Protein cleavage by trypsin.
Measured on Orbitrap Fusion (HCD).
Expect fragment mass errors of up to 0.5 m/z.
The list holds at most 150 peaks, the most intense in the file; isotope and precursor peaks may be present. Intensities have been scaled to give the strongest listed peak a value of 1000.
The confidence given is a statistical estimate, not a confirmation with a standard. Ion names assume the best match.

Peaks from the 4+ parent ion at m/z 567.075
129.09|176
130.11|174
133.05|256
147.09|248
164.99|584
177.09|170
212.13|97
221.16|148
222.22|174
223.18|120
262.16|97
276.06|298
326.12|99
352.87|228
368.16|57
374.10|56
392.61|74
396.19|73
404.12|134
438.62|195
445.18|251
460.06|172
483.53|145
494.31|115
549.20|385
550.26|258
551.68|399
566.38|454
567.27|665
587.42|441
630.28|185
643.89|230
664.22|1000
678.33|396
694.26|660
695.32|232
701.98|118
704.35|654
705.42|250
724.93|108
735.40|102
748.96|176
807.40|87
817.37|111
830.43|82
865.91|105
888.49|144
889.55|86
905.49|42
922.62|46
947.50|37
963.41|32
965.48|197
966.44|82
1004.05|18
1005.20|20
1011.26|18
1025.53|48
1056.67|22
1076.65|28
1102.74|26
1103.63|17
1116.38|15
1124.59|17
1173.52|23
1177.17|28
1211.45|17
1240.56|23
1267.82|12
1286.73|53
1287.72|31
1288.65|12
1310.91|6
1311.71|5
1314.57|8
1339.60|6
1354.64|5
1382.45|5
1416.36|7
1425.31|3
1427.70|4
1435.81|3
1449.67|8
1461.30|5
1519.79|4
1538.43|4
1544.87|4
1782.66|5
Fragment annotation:
m/z 129.09: y1-H2O
m/z 147.09: y1
m/z 276.06: b2
m/z 352.87: y6^2+
m/z 460.06: b12^3+
m/z 494.31: y4
m/z 664.22: y18^3+
m/z 704.35: y6
m/z 705.42: y6 M+1
m/z 724.93: b13^2+
m/z 817.37: y7
m/z 830.43: b15^2+
m/z 888.49: y8
m/z 889.55: y8 M+1
m/z 947.50: y17^2+
m/z 1025.53: y9
m/z 1240.56: b11
Candidate sequences:
- M(ox)QPGITLRDLVHAIPLYAIK | very high
Modifications: oxidation on M1; Chemical formula: C104H173N27O27S; Calculated mass: 2264.2715 Da; Neutral mass: 2264.271 Da; Order not shown by the fragments: M1-Q2, G4-V11, Y17-I19